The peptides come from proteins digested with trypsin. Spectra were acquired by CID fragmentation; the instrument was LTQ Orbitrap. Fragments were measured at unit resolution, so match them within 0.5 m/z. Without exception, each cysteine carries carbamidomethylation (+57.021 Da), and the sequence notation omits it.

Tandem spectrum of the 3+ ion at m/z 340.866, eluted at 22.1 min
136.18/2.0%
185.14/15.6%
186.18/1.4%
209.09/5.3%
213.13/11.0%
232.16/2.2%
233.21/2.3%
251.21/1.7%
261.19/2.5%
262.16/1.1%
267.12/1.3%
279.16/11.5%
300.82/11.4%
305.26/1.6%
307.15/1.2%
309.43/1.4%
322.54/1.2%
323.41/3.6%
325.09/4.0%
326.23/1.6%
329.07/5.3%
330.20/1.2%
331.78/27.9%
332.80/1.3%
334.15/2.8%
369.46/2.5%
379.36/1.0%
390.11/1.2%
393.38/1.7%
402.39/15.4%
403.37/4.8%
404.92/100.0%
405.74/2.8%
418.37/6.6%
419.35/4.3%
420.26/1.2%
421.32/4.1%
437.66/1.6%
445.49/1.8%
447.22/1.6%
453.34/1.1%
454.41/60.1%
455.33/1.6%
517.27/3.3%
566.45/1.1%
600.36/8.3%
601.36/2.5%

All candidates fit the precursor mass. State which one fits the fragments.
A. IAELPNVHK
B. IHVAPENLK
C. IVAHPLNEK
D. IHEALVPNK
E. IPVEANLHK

Select C (IVAHPLNEK).

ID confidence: 0.99
Matched peaks: 600.36 [y_5], 300.82 [y_5^2+], 369.46 [y_6^2+], 404.92 [y_7^2+], 454.41 [y_8^2+], 213.13 [b_2], 421.32 [b_4], 185.14 [a_2], 601.36 [y_5 isotope]